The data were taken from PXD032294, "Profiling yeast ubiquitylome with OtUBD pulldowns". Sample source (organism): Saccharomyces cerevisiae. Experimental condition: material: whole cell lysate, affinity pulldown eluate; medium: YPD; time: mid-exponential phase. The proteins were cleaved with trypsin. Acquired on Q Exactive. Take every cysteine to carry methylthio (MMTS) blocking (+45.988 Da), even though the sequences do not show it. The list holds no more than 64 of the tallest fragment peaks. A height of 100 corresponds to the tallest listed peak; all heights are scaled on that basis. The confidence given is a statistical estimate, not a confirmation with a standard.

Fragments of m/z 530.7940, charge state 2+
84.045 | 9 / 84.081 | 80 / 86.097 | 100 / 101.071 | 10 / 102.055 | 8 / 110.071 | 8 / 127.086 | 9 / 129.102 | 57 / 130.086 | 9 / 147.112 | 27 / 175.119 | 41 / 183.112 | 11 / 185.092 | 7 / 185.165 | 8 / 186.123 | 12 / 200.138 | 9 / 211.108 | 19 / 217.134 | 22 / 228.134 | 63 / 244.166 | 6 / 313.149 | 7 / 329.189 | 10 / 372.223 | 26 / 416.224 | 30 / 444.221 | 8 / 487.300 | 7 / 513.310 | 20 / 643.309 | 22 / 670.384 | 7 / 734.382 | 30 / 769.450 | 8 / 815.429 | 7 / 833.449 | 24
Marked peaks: y1 +K 147.112; y3 +PQ 372.223; y6 +SM[Oxidation]K 734.382; y7 +V 833.449; b2 +LN 228.134; y1-H2O 129.102; y1-NH3 130.086; y6-CH4SO 670.384; y7-CH4SO 769.450; y7-H2O 815.429; b2-NH3 211.108; a2 200.138; imm Q-NH3 84.045; imm K-NH3 84.081; imm L/I 86.097; imm Q 101.071
Call: LNVSM[Oxidation]KPQK (99%)
Modifications: oxidation on M5 | Elemental formula: C45H81N13O14S | Mass error: -1.1 ppm | Share of listed intensity explained: 67% | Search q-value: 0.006 | Source protein: Translation initiation factor RLI1 (RLI1, Q03195) | Residues: 413-421 | Precursor neutral mass: 1059.573 Da | Residues whose order the peaks leave open: L1-N2, S4-K6, P7-Q8